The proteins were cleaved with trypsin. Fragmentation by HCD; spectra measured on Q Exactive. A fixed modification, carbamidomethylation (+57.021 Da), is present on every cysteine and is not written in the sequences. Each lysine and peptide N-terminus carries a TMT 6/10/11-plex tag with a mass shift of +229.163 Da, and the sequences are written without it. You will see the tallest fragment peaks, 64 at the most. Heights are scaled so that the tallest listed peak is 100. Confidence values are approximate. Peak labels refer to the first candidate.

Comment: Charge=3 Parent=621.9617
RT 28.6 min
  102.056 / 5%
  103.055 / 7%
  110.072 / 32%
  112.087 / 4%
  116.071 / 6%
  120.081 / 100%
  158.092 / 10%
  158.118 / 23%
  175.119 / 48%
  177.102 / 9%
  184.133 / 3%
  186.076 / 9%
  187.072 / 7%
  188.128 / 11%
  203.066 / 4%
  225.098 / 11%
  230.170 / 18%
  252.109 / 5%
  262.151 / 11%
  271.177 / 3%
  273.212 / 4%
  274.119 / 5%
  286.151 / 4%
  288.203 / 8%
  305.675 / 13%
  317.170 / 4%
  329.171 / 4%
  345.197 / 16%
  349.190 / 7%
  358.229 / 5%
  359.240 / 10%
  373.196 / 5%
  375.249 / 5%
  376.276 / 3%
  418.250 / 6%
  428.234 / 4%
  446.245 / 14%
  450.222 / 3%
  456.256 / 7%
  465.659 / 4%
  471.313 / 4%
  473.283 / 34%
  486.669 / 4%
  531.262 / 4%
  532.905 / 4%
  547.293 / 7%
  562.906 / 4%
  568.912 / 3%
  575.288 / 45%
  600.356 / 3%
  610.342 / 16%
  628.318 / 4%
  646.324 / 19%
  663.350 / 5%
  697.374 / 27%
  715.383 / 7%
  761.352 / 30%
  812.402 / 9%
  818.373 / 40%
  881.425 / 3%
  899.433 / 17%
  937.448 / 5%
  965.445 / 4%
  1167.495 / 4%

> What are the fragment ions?
175.119: y1, 288.203: y2, 359.240: y3, 473.283: y4, 610.342: y5, 305.675: y5 2+, 697.374: y6, 349.190: y6 2+, 812.402: y7, 899.433: y8, 450.222: y8 2+, 345.197: b1, 446.245: b2, 575.288: b3, 646.324: b4, 761.352: b5, 818.373: b6, 965.445: b7, 1167.495: b9, 158.092: y1-NH3, 271.177: y2-NH3, 456.256: y4-NH3, 881.425: y8-H2O, 428.234: b2-H2O, 628.318: b4-H2O, 418.250: a2, 547.293: a3, 937.448: a7, 187.072: internal-AN[Deamidated], 203.066: internal-SD, 225.098: internal-SH, 252.109: internal-HN, 102.056: imm(E), 110.072: imm(H), 112.087: imm(R-NH3), 120.081: imm(F), 230.170: whole tag

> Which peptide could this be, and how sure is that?
DTEAN[Deamidated]GFSDSHNALR, 99%

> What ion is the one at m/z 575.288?
m/z 575.288 is labelled b3, which refers to the first 3 residues (DTE), charge 1+.

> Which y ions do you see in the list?
y1, y2, y3, y4, y5, y6, y7 and y8.

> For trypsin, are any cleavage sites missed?
Missed sites: 0.